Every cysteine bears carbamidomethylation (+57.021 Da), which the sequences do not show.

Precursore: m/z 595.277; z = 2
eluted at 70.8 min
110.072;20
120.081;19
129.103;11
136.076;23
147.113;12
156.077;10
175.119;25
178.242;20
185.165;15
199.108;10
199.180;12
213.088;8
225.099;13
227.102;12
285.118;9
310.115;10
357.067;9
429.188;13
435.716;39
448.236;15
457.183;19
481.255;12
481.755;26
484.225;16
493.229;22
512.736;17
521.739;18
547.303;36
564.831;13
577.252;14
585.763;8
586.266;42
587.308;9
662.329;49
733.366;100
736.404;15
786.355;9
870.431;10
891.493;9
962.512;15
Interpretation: FGDHADVMAAR 99%
Intensity explained: 61% | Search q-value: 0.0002 | Measured neutral mass: 1188.539 Da | Stretches of unproven order: M8-A10
Assignments: 110.072: imm H, 120.081: imm F, 175.119: y1, 310.115: int GDH, 429.188: a4, 435.716: y8^2, 448.236: y4, 457.183: b4, 484.225: y9-18^2, 493.229: y9^2, 512.736: y10-18^2, 521.739: y10^2, 547.303: y5, 586.266: p-18^2, 662.329: y6, 733.366: y7, 870.431: y8

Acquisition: Sample origin: Moorella thermoacetica ATCC 39073. Sample details: strain: ATCC 39073. The digesting enzyme was trypsin. Data were collected with HCD fragmentation on Orbitrap Fusion Lumos.